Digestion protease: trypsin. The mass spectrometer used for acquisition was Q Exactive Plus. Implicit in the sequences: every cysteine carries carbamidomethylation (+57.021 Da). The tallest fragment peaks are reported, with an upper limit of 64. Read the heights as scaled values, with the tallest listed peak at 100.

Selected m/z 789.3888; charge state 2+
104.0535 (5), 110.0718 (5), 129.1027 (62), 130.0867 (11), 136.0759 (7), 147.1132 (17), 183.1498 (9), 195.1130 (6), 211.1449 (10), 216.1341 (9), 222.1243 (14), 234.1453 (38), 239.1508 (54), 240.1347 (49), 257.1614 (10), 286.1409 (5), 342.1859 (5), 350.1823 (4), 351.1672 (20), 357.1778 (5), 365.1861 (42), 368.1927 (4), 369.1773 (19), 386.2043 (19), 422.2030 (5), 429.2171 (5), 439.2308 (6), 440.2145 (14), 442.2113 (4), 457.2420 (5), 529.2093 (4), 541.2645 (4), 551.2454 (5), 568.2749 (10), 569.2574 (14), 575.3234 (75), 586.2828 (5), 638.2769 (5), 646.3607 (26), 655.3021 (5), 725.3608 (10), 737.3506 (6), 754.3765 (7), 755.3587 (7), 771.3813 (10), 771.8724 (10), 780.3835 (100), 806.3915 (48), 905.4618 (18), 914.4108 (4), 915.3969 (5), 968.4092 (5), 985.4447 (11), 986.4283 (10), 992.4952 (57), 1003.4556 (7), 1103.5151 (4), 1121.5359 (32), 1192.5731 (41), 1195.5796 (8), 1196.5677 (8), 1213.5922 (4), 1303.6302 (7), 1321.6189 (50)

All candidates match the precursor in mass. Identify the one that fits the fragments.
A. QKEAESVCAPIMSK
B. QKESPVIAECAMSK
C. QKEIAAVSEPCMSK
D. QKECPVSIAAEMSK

A, QKEAESVCAPIMSK. Match counts for b and y ions: 18 for A, 9 for B, 9 for C and 9 for D.

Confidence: 99%
Fragment matches: imm M 104.0535, y1-H2O 129.1027, y1-NH3 130.0867, y1 147.1132, int PI-CO 183.1498, int PI 211.1449, y2-H2O 216.1341, y2 234.1453, b2-H2O 239.1508, b2-NH3 240.1347, b2 257.1614, int PIM 342.1859, y3 365.1861, b3-H2O 368.1927, b3-NH3 369.1773, b3 386.2043, int PIMS 429.2171, b4-H2O 439.2308, b4-NH3 440.2145, int CAPI 442.2113, b4 457.2420, b5-H2O 568.2749, b5-NH3 569.2574, y5 575.3234, b5 586.2828, y6 646.3607, b6-H2O 655.3021, y13++ 725.3608, b7-H2O 754.3765, b7-NH3 755.3587, parent-H2O++ 780.3835, y7 806.3915, y8 905.4618, b8-H2O 914.4108, b8-NH3 915.3969, b9-H2O 985.4447, b9-NH3 986.4283, y9 992.4952, b9 1003.4556, y10-H2O 1103.5151, y10 1121.5359, y11 1192.5731, b11-H2O 1195.5796, b11-NH3 1196.5677, b11 1213.5922, y12 1321.6189